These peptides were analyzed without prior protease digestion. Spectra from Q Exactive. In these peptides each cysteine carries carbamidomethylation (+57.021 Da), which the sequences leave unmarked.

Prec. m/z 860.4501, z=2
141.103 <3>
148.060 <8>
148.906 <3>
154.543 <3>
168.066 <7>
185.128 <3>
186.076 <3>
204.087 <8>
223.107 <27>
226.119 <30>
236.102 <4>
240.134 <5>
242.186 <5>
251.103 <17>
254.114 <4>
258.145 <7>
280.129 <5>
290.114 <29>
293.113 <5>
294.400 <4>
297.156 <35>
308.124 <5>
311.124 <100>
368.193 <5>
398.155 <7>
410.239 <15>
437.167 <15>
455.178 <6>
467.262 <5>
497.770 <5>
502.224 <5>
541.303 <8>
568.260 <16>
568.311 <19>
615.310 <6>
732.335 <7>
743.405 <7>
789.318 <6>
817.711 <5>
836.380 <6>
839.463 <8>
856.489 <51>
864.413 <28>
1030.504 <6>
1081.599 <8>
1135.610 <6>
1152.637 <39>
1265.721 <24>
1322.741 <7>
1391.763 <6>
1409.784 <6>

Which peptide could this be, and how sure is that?
1. IKINTTNAPQAIGSYE, probability 99%

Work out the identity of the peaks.
y2	311.124
b8	856.489
b11	1152.637
int. APQ	297.156
int. PQ	226.119
int. GSY-H2O	290.114
y8	864.413
int. SY-CO	223.107
b12	1265.721
b11-NH3++	568.311
int. SY	251.103
y5	568.260
y4-H2O	437.167
int. PQAI	410.239
y1	148.060
b10	1081.599
b8-NH3	839.463
b10++	541.303
b13	1322.741
int. IGS	258.145
y3	398.155
b11-NH3	1135.610
b14-H2O	1391.763
b14	1409.784
y4	455.178
int. APQA	368.193
y2-H2O	293.113
b2	242.186
int. GSY	308.124
int. IGS-H2O	240.134
int. PQAIG	467.262
int. AI	185.128

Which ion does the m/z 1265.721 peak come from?
The ion b12 accounts for m/z 1265.721: the first 12 residues (IKINTTNAPQAI), charge 1+.

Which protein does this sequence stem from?
Reactive intermediate/imine deaminase family protein (FTL_1498, A0AAI8FTS5, Francisella tularensis), residues 4 to 19.

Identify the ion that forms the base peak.
m/z 311.124 represents y2, namely the last 2 residues (YE), charge 1+.